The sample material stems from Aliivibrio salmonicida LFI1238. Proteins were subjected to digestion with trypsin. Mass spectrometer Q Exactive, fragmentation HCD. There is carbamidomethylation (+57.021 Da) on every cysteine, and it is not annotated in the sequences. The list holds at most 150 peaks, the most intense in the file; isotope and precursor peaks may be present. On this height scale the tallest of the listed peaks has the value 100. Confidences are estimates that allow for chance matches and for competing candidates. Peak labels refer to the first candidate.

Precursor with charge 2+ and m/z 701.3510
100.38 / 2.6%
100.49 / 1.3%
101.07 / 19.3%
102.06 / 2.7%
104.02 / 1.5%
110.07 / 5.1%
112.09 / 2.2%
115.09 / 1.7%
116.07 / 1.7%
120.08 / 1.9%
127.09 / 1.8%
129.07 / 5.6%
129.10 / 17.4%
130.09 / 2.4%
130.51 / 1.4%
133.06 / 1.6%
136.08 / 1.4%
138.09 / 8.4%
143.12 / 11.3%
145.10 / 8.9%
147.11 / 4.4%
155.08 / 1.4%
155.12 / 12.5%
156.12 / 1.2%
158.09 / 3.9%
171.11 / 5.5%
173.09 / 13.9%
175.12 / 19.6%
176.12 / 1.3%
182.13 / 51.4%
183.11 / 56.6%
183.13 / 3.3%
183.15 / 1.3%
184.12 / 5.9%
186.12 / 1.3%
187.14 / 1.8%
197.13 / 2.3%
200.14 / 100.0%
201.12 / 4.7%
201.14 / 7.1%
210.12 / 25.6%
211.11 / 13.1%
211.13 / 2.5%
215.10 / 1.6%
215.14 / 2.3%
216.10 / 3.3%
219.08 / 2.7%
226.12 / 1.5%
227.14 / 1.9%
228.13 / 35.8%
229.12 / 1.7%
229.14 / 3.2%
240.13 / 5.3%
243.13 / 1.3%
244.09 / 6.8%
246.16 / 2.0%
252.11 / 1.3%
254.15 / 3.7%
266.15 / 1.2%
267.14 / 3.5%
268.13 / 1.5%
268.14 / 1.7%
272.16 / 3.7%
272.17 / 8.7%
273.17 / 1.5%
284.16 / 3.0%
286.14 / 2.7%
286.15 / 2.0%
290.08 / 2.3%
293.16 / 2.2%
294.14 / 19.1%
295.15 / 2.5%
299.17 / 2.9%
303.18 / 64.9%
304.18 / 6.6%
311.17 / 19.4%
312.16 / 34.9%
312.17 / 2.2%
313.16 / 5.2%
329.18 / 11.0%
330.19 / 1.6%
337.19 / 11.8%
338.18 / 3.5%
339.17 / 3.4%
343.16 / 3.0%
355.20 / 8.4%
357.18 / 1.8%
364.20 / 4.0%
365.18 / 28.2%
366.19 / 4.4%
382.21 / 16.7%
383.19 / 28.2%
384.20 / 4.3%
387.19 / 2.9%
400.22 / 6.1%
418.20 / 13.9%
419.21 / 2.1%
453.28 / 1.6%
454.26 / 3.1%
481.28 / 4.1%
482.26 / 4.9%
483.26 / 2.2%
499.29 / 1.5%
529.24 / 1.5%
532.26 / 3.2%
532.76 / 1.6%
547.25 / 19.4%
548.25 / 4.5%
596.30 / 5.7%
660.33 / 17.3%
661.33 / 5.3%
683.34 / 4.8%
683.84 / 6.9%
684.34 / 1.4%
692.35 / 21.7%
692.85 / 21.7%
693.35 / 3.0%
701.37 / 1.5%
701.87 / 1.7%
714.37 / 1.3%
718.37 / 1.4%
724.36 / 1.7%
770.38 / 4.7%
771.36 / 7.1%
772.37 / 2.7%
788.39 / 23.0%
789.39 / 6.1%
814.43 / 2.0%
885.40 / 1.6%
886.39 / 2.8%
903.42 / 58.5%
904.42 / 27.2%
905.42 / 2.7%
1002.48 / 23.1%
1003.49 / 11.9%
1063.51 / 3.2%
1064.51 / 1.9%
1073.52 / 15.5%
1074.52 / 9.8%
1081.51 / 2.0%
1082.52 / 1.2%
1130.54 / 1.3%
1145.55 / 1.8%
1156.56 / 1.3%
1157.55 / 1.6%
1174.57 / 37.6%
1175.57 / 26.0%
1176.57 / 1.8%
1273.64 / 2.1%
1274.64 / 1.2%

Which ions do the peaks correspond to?
| m/z | ion |
|---|---|
| 175.12 | y1 +R |
| 246.16 | y2 +A |
| 303.18 | y3 +G |
| 418.20 | y4 +D |
| 547.25 | y5 +E |
| 660.33 | y6 +I |
| 788.39 | y7 +Q |
| 903.42 | y8 +D |
| 1002.48 | y9 +V |
| 1073.52 | y10 +A |
| 1174.57 | y11 +T |
| 1273.64 | y12 +V |
| 228.13 | b2 +QV |
| 329.18 | b3 +T |
| 400.22 | b4 +A |
| 499.29 | b5 +V |
| 158.09 | y1-NH3 |
| 286.15 | y3-NH3 |
| 529.24 | y5-H2O |
| 770.38 | y7-H2O |
| 771.36 | y7-NH3 |
| 885.40 | y8-H2O |
| 886.39 | y8-NH3 |
| 1157.55 | y11-NH3 |
| 210.12 | b2-H2O |
| 211.11 | b2-NH3 |
| 311.17 | b3-H2O |
| 312.16 | b3-NH3 |
| 382.21 | b4-H2O |
| 383.19 | b4-NH3 |
| 481.28 | b5-H2O |
| 482.26 | b5-NH3 |
| 596.30 | b6-H2O |
| 724.36 | b7-H2O |
| 1081.51 | b10-H2O |
| 101.07 | a1 |
| 200.14 | a2 |
| 692.35 | precursor-H2O++ |
| 129.07 | int(GA) |
| 143.12 | int(AV-CO) |
| 145.10 | int(TA-CO) |
| 155.08 | int(TA-H2O) |
| 171.11 | int(AV) |
| 173.09 | int(TA) |
| 183.11 | int(VT-H2O) |
| 201.12 | int(VT) |
| 215.10 | int(VD) |
| 215.14 | int(IE-CO) |
| 216.10 | int(DQ-CO) |
| 243.13 | int(IE) |
| 244.09 | int(DQ) |
| 254.15 | int(VTA-H2O) |
| 272.16 | int(VTA) |
| 286.14 | int(AVD) |
| 343.16 | int(VDQ) |
| 357.18 | int(DQI) |
| 387.19 | int(TAVD) |
| 102.06 | imm E |
| 112.09 | imm R-NH3 |
| 176.12 | y1 M+1 |
| 184.12 | int(VT-H2O) M+1 |
| 201.14 | a2 M+1 |
| 211.13 | b2-H2O M+1 |
| 229.14 | b2 M+1 |
| 304.18 | y3 M+1 |
| 312.17 | b3-H2O M+1 |
| 313.16 | b3-NH3 M+1 |
| 330.19 | b3 M+1 |
| 384.20 | b4-NH3 M+1 |
| 419.21 | y4 M+1 |
| 483.26 | b5-NH3 M+1 |
| 548.25 | y5 M+1 |
| 661.33 | y6 M+1 |
| 692.85 | precursor-H2O++ M+1 |
| 693.35 | precursor-H2O++ M+2 |
| 772.37 | y7-NH3 M+1 |
| 789.39 | y7 M+1 |
| 904.42 | y8 M+1 |
| 905.42 | y8 M+2 |
| 1003.49 | y9 M+1 |
| 1074.52 | y10 M+1 |
| 1082.52 | b10-H2O M+1 |
| 1175.57 | y11 M+1 |
| 1176.57 | y11 M+2 |
| 1274.64 | y12 M+1 |

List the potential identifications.
1. QVTAVDQIEDGAR: high, 99%

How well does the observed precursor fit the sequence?
The computed m/z is 701.3521; the error is therefore -1.5 ppm.

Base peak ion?
m/z 200.14 is assigned as a2, that is, the first 2 residues (QV), charge 1+, minus CO.

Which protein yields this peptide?
Lipoprotein (metQ, B6EHZ4), residues 120 to 132.

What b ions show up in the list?
b2, b3, b4 and b5.